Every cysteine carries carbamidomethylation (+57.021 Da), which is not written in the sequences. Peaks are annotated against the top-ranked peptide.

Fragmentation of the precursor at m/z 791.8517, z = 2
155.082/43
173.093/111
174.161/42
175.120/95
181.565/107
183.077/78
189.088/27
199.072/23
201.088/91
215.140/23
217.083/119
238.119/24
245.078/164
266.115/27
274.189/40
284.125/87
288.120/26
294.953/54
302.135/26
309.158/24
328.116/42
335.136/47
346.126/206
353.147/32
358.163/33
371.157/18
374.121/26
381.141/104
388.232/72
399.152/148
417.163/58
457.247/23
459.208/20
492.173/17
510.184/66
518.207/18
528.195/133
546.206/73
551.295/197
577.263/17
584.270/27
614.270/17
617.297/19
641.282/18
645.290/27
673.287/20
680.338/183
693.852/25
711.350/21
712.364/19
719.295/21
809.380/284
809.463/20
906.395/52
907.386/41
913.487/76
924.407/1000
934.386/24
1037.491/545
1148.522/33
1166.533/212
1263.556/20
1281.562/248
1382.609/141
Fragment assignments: 173.09 a2+; 175.12 y1+; 183.08 b2-H2O+; 189.09 internal TD-CO; 199.07 internal TD-H2O; 201.09 b2+; 217.08 internal TD; 245.08 internal DE; 274.19 y2+; 284.13 b3-H2O+; 288.12 internal ATD; 302.14 b3+; 328.12 internal TDE-H2O; 346.13 internal TDE; 358.16 internal DEI; 374.12 internal DEE; 388.23 y3+; 399.15 b4-H2O+; 417.16 b4+; 459.21 internal TDEI; 518.21 a5+; 528.20 b5-H2O+; 546.21 b5+; 551.30 y4+; 641.28 y10++; 680.34 y5+; 809.38 y6+; 906.40 y7-H2O+; 907.39 y7-NH3+; 924.41 y7+; 1037.49 y8+; 1148.52 y9-H2O+; 1166.53 y9+; 1263.56 y10-H2O+; 1281.56 y10+; 1382.61 y11+
Proposed peptide: EATDEIDEEYNVR (0.99)
PTMs: none | Chemical formula: C65H99N17O29 | Calculated mass: 1581.6795 Da | Precursor error: +5.9 ppm | From protein: E3 ubiquitin-protein ligase TOM1 (TOM1, Q03280) | Organism: Saccharomyces cerevisiae | Precursor neutral mass: 1581.689 Da | Residues the ladder does not order: E1-A2

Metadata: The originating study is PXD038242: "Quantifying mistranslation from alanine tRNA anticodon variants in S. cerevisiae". The sample was prepared from Saccharomyces cerevisiae. Sample details: material: cells; medium: medium lacking leucine and uracil. Digestion of the proteins employed trypsin. Setup: Orbitrap Eclipse, HCD.